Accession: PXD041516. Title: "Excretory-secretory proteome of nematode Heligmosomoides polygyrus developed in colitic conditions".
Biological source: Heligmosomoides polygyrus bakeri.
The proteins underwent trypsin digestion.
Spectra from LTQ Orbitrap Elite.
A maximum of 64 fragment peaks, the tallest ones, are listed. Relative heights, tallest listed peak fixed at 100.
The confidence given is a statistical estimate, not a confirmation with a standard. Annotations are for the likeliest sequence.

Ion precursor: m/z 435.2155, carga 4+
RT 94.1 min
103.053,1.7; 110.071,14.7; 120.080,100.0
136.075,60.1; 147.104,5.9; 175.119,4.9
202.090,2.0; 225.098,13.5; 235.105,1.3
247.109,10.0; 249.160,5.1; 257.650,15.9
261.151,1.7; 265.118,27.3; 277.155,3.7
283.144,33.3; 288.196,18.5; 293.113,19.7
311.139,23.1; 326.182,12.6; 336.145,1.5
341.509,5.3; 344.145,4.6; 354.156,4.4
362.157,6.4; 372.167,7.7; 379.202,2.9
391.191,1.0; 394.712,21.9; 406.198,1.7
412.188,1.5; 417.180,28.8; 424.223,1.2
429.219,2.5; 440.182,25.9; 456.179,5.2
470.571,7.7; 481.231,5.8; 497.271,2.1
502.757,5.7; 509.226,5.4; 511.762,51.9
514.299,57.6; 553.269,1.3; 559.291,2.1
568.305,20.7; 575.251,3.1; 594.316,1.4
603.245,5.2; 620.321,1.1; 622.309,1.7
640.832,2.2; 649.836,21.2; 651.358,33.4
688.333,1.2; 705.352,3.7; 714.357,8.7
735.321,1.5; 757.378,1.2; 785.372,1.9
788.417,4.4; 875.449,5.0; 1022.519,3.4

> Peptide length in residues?
A total of 13 residues.

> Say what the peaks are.
110.071 is immonium H, 120.080 is immonium F, 136.075 is immonium Y, 175.119 is y1, 225.098 is internal-SH, 249.160 is internal-YL-CO, 257.650 is y4²⁺, 265.118 is internal-YE-CO, 277.155 is internal-YL, 283.144 is a2, 293.113 is internal-YE, 311.139 is b2, 326.182 is y5²⁺, 341.509 is y8³⁺, 344.145 is internal-SHH-H2O, 354.156 is internal-FSH-H2O, 362.157 is internal-SHH, 372.167 is internal-FSH, 379.202 is y9³⁺, 394.712 is y6²⁺, 406.198 is internal-EYL, 412.188 is a3, 424.223 is internal-YLF, 429.219 is y7-H2O²⁺, 440.182 is b3, 456.179 is internal-YEY, 497.271 is y4-NH3, 502.757 is y8-H2O²⁺, 509.226 is internal-FSHH, 511.762 is y8²⁺, 514.299 is y4, 553.269 is internal-EYLF, 568.305 is y9²⁺, 575.251 is a4, 603.245 is b4, 640.832 is y10-H2O²⁺, 649.836 is y10²⁺, 651.358 is y5, 705.352 is y11-H2O²⁺, 714.357 is y11²⁺, 788.417 is y6, 875.449 is y7, 1022.519 is y8

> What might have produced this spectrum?
FYEYLFSHHPELR
Estimated probability: 99%

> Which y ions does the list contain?
y1, y4, y5, y6, y7, y8, y9, y10 and y11.

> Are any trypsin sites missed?
Missed sites: 0.

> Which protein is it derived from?
GLOBIN domain-containing protein (HPBE_LOCUS26522, A0A183GV03), residues 50 to 62; it is shared, with other genes numbering 1.

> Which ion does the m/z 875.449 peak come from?
Peak at m/z 875.449, assigned y7: the last 7 residues (SHHPELR), charge 1+.